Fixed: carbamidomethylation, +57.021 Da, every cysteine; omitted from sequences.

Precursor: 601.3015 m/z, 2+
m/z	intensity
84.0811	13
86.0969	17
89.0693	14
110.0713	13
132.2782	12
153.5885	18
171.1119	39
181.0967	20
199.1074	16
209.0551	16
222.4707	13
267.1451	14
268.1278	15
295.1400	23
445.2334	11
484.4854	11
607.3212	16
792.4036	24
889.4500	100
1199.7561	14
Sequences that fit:
  GGPTPGQMTLSR (90%)
Elemental formula: C49H84N16O17S | Theoretical neutral mass: 1200.5921 Da | Explained intensity: 64% | Cleavages seen: 3 of 11 | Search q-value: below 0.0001 | Source protein: Putative Quinol-cytochrome c reductase, cytochrome b subunit (NITMOv2_0735, A0A0K2G872) | Position in protein: 187-198 | Species: Nitrospira moscoviensis | Residues whose order the peaks leave open: G1-T4, G6-Q7, M8-R12
Ions assigned:
- immonium L/I, 86.0969
- int(PT-CO), 171.1119
- int(PT-H2O), 181.0967
- int(PT), 199.1074
- b4-H2O, 295.1400
- y8²⁺, 445.2334
- y5, 607.3212
- y7, 792.4036
- y8, 889.4500

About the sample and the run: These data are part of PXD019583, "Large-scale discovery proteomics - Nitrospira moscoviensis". The sample derives from Nitrospira moscoviensis. Recorded for this sample: run type: fraction series; strain: M-1; genome: NZ_CP011801.1; material: cells; medium: NOB mineral salts medium with nitrite; setting: membrane bioreactor, steady state; extract: soluble protein fraction, high pH reversed-phase fractionated; fraction: high pH fraction 8. The protease here was trypsin. Mass spectrometer used: Q Exactive.